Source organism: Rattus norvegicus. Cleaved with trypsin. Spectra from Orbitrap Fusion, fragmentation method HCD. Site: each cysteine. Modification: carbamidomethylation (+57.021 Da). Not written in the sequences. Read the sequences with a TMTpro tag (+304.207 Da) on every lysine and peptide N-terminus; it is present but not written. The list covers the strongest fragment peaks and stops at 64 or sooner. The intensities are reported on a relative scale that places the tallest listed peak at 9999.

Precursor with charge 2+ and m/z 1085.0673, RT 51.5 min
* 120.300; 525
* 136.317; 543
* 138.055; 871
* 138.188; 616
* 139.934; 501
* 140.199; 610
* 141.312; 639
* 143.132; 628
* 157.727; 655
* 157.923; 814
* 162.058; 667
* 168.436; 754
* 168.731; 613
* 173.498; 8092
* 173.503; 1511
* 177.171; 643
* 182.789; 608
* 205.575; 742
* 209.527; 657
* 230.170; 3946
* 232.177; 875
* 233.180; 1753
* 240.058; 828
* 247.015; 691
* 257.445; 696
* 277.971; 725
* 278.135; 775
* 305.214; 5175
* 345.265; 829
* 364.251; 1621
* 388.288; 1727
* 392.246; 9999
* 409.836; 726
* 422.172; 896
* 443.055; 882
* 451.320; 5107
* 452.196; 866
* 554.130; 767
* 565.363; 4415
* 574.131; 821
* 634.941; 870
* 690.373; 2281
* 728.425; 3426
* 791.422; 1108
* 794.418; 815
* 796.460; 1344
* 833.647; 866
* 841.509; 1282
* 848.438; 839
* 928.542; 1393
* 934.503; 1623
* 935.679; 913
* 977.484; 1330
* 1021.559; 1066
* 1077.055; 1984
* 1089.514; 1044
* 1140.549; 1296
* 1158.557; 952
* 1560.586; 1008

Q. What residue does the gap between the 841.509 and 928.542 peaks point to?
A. The spacing of 87.033 matches serine (S), whose residue mass is 87.032.

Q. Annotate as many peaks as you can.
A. y1 +K = 451.32, y2 +N = 565.36, y3 +Y = 728.43, y4 +L = 841.51, y5 +S = 928.54, b1 +S = 392.25, b4 +PSN = 690.37, b5 +T = 791.42, b6 +G = 848.44, b7 +E = 977.48, b8 +Y = 1140.55, a1 = 364.25, whole tag = 305.21

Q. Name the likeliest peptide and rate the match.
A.
  SPSNTGEYTSLYNK | near certain

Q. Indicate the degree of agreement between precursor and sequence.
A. theoretical_mz=1085.0696; error=-2.1 ppm.

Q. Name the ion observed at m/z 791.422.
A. Assignment for m/z 791.422: b5, i.e. the first 5 residues (SPSNT), charge 1+.